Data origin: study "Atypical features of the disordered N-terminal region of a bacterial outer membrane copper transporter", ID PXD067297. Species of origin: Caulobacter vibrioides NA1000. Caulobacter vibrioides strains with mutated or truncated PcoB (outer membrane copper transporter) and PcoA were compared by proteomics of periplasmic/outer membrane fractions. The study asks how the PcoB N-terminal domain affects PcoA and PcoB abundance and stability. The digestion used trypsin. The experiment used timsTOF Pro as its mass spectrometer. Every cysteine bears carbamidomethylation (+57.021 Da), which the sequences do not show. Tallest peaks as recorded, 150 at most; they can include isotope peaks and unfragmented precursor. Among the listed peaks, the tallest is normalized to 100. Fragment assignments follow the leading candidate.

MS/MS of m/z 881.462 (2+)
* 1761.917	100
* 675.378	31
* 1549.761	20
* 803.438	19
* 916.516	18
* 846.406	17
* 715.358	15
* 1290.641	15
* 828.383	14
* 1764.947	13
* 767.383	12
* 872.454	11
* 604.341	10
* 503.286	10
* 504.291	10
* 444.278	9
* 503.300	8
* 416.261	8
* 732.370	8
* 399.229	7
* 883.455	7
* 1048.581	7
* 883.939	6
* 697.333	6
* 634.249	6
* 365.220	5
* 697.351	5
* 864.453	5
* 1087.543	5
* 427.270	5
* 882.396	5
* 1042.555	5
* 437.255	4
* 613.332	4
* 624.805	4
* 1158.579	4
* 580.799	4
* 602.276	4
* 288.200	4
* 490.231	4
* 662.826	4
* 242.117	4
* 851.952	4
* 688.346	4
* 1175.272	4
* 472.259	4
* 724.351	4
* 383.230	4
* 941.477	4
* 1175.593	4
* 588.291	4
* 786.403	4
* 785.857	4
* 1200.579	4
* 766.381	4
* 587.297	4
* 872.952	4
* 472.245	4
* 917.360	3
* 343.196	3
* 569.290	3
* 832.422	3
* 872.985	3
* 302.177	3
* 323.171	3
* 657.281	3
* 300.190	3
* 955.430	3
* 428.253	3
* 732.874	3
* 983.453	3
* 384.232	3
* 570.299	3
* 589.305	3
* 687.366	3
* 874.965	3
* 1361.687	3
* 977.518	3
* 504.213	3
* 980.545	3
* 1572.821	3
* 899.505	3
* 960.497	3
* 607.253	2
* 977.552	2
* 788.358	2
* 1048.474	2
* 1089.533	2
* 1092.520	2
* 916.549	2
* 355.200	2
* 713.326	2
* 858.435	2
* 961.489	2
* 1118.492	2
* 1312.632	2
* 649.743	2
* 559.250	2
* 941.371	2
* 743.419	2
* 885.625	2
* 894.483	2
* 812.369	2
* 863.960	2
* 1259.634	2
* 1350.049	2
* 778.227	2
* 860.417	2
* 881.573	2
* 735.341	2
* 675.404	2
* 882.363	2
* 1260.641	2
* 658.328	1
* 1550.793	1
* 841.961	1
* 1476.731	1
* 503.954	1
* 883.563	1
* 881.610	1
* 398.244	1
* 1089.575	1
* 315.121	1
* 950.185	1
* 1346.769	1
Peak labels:
- 288.200: y2
- 416.261: y3
- 503.300: y4
- 604.341: y5
- 675.378: y6
- 803.438: y7
- 916.516: y8
- 1290.641: y11
- 1361.687: y12
- 1549.761: y14
- 300.190: b3
- 587.297: b6
- 715.358: b7
- 846.406: b8
- 1087.543: b10
- 1158.579: b11
- 1259.634: b12
- 399.229: y3-NH3
- 786.403: y7-NH3
- 899.505: y8-NH3
- 766.381: y14-H2O 2+
- 383.230: b4-H2O
- 569.290: b6-H2O
- 697.351: b7-H2O
- 828.383: b8-H2O
- 941.477: b9-H2O
- 687.366: a7
- 872.454: parent-H2O 2+
- 1761.917: parent
- 872.952: parent-H2O 2+ isotope
- 1260.641: b12 isotope
Interpretation: VISTADQMLQATSQLR
Certainty: near certain
Modifications: none
Calculated mass: 1760.9091 Da
Explained intensity: 52%
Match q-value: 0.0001
From protein: Flagellar basal-body rod protein FlgG (flgG, Q06172)
Location: 246-261
Organism: Caulobacter vibrioides
Precursor neutral mass: 1760.909 Da